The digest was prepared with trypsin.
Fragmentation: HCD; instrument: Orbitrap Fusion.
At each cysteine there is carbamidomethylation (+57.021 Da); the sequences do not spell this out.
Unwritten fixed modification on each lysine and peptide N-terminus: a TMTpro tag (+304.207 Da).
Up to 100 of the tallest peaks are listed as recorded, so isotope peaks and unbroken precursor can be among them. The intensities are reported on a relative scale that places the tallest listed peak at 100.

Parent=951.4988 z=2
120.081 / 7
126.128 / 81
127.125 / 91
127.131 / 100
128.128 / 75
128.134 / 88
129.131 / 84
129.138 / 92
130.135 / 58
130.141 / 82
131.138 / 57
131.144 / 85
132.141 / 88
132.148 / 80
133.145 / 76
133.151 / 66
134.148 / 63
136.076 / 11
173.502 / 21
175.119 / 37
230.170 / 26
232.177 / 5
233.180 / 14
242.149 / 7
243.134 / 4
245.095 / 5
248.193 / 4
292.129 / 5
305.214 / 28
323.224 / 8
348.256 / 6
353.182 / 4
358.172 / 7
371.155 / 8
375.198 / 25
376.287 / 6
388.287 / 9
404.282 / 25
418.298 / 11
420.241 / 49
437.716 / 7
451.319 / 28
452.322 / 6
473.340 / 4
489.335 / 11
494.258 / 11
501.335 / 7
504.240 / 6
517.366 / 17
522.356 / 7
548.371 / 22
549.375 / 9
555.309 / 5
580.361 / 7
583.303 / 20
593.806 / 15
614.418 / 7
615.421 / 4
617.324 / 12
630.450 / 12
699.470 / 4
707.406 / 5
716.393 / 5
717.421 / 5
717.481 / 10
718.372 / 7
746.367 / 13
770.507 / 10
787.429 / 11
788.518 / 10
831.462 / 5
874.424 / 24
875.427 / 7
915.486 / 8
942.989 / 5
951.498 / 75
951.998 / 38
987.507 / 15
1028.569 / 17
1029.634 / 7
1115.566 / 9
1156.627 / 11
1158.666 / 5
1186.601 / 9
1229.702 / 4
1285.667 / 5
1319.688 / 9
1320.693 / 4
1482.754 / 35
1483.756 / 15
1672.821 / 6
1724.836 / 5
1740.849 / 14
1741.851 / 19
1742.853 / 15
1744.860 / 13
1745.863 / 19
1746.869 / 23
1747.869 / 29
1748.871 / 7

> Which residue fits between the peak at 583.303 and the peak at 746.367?
The residue mass of tyrosine (Y) is 163.063, which matches the gap of 163.064.

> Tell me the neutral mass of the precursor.
1900.983 Da, which is the difference m/z − 1.00728 multiplied by 2.

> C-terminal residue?
It is arginine (R).

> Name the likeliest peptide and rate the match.
* DYYQLQAVLEAER	99%

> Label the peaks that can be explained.
reporter ion = 126.128, reporter ion = 127.125, reporter ion = 127.131, reporter ion = 128.128, reporter ion = 128.134, reporter ion = 129.131, reporter ion = 129.138, reporter ion = 130.135, reporter ion = 130.141, reporter ion = 131.138, reporter ion = 131.144, reporter ion = 132.141, reporter ion = 132.148, reporter ion = 133.145, reporter ion = 133.151, reporter ion = 134.148, imm. Y = 136.076, y(1) = 175.119, cleaved tag = 305.214, y(3)-NH3 = 358.172, y(3) = 375.198, b(1) = 420.241, y(4) = 504.240, a(2) = 555.309, b(2) = 583.303, y(5) = 617.324, y(6) = 716.393, a(3) = 718.372, b(3) = 746.367, y(7) = 787.429, b(4) = 874.424, b(4) M+1 = 875.427, y(8) = 915.486, precursor-NH3++ = 942.989, precursor++ = 951.498, precursor++ M+1 = 951.998, b(5) = 987.507, y(9) = 1028.569, b(6) = 1115.566, y(10) = 1156.627, b(7) = 1186.601, b(8) = 1285.667, y(11) = 1319.688, y(11) M+1 = 1320.693, y(12) = 1482.754, y(12) M+1 = 1483.756

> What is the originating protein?
Rho-associated protein kinase 1 (Rock1, Q63644), residues 602 to 614.

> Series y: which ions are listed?
y1, y3, y4, y5, y6, y7, y8, y9, y10, y11 and y12.